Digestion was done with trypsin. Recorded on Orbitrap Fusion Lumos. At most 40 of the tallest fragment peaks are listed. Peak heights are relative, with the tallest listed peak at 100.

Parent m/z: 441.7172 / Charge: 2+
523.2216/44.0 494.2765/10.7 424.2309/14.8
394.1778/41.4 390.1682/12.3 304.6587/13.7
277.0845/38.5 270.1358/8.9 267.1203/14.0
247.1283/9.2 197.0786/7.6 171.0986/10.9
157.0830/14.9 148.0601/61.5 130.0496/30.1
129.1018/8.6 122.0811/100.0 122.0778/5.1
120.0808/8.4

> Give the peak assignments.
148.0601 y1; 247.1283 y2; 394.1778 b3; 523.2216 b4; 130.0496 y1-18; 277.0845 internal-M[+15.9949]E; 390.1682 internal-M[+15.9949]EI; 120.0808 Imm-F

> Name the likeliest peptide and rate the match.
FVM[+15.9949]EIVE
P(correct): 0.99

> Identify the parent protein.
Uncharacterized protein (SS50377_19022, V6LA65), residues 240 to 246.

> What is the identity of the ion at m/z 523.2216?
The ion b4 accounts for m/z 523.2216: the first 4 residues (FVME), charge 1+.